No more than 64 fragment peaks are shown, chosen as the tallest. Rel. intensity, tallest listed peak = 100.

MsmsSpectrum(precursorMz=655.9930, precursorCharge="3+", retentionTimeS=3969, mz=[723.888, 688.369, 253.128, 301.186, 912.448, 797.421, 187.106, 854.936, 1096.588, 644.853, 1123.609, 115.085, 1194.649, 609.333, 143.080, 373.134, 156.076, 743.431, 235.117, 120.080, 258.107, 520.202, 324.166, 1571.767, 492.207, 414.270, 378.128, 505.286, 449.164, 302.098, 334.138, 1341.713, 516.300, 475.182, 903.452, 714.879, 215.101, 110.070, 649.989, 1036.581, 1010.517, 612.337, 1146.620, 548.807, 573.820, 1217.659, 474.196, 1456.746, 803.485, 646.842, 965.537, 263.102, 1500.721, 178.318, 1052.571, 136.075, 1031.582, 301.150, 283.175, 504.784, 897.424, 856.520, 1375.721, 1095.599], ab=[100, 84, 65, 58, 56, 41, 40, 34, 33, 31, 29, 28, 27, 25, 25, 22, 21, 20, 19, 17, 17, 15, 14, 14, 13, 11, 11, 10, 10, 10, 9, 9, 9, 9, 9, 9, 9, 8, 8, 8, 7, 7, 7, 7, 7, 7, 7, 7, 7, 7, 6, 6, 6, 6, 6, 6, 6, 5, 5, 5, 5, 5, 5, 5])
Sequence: AADDFASAADLDRPIIAPH
Confidence: 99%
Calculated mass: 1964.9592 Da | Mass error: -1.0 ppm | Matched intensity: 68% | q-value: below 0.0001 | Observed mass: 1964.957 Da | Order not fixed by the main ion series: L11-D12, R13-I16
Assigned peaks:
| m/z | ion |
|---|---|
| 110.070 | imm H |
| 115.085 | a(2) |
| 120.080 | imm F |
| 143.080 | b(2) |
| 156.076 | y(1) |
| 235.117 | y(2)-H2O |
| 253.128 | y(2) |
| 258.107 | b(3) |
| 263.102 | int(DF) |
| 301.150 | int(ASAA) |
| 302.098 | int(ADD) |
| 324.166 | y(3) |
| 334.138 | int(DFA) |
| 373.134 | b(4) |
| 378.128 | int(DDF) |
| 449.164 | int(ADDF) |
| 492.207 | a(5) |
| 516.300 | y(9)++ |
| 520.202 | b(5) |
| 573.820 | y(10)++ |
| 609.333 | y(11)++ |
| 644.853 | y(12)++ |
| 649.989 | precursor-H2O+++ |
| 688.369 | y(13)++ |
| 714.879 | y(14)-H2O++ |
| 723.888 | y(14)++ |
| 797.421 | y(15)++ |
| 803.485 | y(7) |
| 854.936 | y(16)++ |
| 897.424 | b(18)-NH3++ |
| 903.452 | y(17)-H2O++ |
| 912.448 | y(17)++ |
| 1031.582 | y(9) |
| 1146.620 | y(10) |
| 1217.659 | y(11) |
| 1375.721 | y(13) |

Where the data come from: Organisms in this study: Yarrowia lipolytica and Rhodotorula toruloides. Sample conditions: strain: IFO0880; material: cells; method: label-free data-dependent acquisition, Orbitrap Fusion Lumos. enzyme=trypsin. Note that fragmentation was by HCD.